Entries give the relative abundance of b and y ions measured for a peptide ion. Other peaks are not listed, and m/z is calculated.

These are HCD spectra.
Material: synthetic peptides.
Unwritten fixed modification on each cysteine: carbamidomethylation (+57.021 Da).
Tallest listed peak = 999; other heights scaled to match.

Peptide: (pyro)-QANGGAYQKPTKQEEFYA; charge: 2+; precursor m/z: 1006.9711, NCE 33
183.076	20	b2
253.118	140	y2
297.119	130	b3
354.141	310	b4
400.187	10	y3
411.162	999	b5
482.199	709	b6
645.263	120	b7
678.339	50	b13++
742.860	50	b14++
766.375	10	y12++
773.321	30	b8
807.381	60	b15++
858.915	20	y15++
880.916	40	b16++
914.425	30	y7
998.469	40	b10
1015.473	10	y8
1099.517	60	b11
1112.526	120	y9
1227.612	30	b12
1240.621	70	y10
1355.670	30	b13
1368.679	10	y11
1484.713	20	b14
1531.743	20	y12
1613.755	20	b15

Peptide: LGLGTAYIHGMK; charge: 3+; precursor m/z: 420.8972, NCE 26
147.113	150	y1
171.113	669	b2
236.620	40	y4++
278.153	60	y2
284.197	50	b3
293.163	30	y5++
335.175	340	y3
374.694	90	y6++
410.213	260	y7++
460.737	280	y8++
472.234	460	y4
489.247	999	y9++
513.303	10	b6
545.789	320	y10++
557.789	20	b11++
574.300	659	y11++
585.318	390	y5
676.366	20	b7
748.381	639	y6
819.418	599	y7
920.466	140	y8
977.487	619	y9

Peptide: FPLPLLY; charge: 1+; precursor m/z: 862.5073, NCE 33
182.081	40	y1
245.128	500	b2
295.165	490	y2
358.213	310	b3
408.249	50	y3
455.265	180	b4
505.302	999	y4
568.349	260	b5
618.386	70	y5
681.433	170	b6
715.439	50	y6

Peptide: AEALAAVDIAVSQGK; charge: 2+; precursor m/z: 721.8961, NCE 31
147.113	30	y1
201.087	559	b2
204.134	100	y2
272.124	999	b3
332.193	100	y3
385.208	170	b4
419.225	480	y4
456.245	170	b5
518.293	240	y5
527.282	150	b6
589.330	260	y6
626.351	50	b7
702.414	190	y7
741.378	30	b8
817.441	529	y8
854.462	20	b9
916.510	529	y9
925.499	20	b10
987.547	749	y10
1058.584	759	y11
1171.668	120	y12
1242.705	100	y13

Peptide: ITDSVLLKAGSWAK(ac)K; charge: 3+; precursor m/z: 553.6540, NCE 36
147.113	749	y1
159.113	70	y2++
215.139	380	b2
317.218	549	y2
388.255	140	y3
459.264	280	y8++
515.806	80	y9++
572.348	130	y10++
574.335	110	y4
665.398	80	y12++
718.388	509	y6
722.912	360	y13++
773.435	539	y14++
789.425	979	y7
917.520	999	y8
1030.604	689	y9
1143.688	350	y10

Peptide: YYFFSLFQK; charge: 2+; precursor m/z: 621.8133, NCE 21
147.113	30	y1
275.171	20	y2
327.134	549	b2
422.240	50	y3
458.750	70	y7++
474.202	150	b3
535.324	40	y4
540.282	30	y8++
621.271	30	b4
769.424	320	y6
821.387	10	b6
916.493	999	y7
1079.556	100	y8
1096.514	10	b8

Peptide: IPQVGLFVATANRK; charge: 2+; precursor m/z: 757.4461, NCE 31
211.144	80	b2
339.203	140	b3
417.257	30	y3
438.271	120	b4
488.294	40	y4
495.293	110	b5
588.348	50	y11++
589.342	90	y5
608.377	60	b6
652.378	90	y12++
660.379	190	y6
700.904	999	y13++
755.445	30	b7
759.447	180	y7
906.516	310	y8
1019.600	110	y9
1076.621	519	y10
1175.690	300	y11
1303.748	160	y12
1400.801	10	y13

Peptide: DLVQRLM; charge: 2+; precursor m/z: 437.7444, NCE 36
150.058	260	y1
229.118	629	b2
263.142	40	y2
306.677	10	b5++
323.689	100	y5++
328.187	30	b3
419.243	210	y3
547.302	889	y4
612.346	70	b5
646.370	999	y5

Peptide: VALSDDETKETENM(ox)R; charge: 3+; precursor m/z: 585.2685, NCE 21
171.113	290	b2
284.197	50	b3
371.229	10	b4
512.740	20	y8++
565.240	10	y4
577.261	10	y9++
634.775	30	y10++
692.288	90	y11++
735.804	460	y12++
792.346	999	y13++
827.865	310	y14++

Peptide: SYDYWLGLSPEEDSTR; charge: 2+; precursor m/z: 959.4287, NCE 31
175.119	60	y1
251.103	200	b2
276.167	20	y2
363.199	270	y3
366.130	500	b3
478.226	80	y4
529.193	80	b4
607.268	80	y5
715.272	110	b5
736.311	20	y6
828.356	50	b6
833.364	430	y7
834.381	120	y14++
885.378	30	b7
920.396	589	y8
1033.480	170	y9
1090.501	999	y10
1203.585	480	y11
1389.664	150	y12
1552.728	20	y13
1667.755	10	y14

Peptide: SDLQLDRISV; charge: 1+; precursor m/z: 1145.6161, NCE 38
203.066	70	b2
316.150	410	b3
444.209	310	b4
474.303	639	y4
557.293	100	b5
589.330	100	y5
672.320	60	b6
702.414	90	y6
828.421	290	b7
943.557	999	y8
1028.537	90	b9

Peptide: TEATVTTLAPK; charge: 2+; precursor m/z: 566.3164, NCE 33
147.113	40	y1
231.098	999	b2
244.166	460	y2
302.135	210	b3
315.203	220	y3
403.182	60	b4
428.287	60	y4
529.334	110	y5
630.382	400	y6
729.451	260	y7
830.498	350	y8
901.535	729	y9
1030.578	30	y10

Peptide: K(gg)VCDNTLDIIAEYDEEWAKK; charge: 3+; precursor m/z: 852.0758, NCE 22
147.113	80	y1
342.214	390	b2
502.244	90	b3
530.740	120	b8++
532.324	50	y4
587.282	210	b9++
599.275	60	y9++
634.793	90	y10++
643.824	40	b10++
679.343	80	b11++
691.335	50	y11++
743.864	70	b12++
747.877	70	y12++
790.409	90	y6
832.362	60	b6
905.436	90	y7
912.457	50	y15++
945.446	60	b7
969.478	90	y16++
1026.992	150	y17++
1060.473	150	b8
1068.500	140	y8
1107.007	999	y18++
1156.541	110	y19++
1173.557	190	b9
1197.542	160	y9
1268.579	250	y10
1286.641	60	b10
1381.663	70	y11

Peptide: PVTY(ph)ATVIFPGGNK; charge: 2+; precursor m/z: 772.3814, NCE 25
147.113	20	y1
197.128	260	b2
261.156	20	y2
298.176	150	b3
375.199	60	y4
472.251	999	y5
541.206	160	b4
612.243	270	b5
619.320	819	y6
674.321	270	y12++
713.291	170	b6
723.855	90	y13++
732.404	509	y7
812.359	290	b7
831.472	210	y8
925.443	390	b8
932.520	310	y9
1003.557	210	y10
1072.511	210	b9
1246.587	160	y11
1347.634	470	y12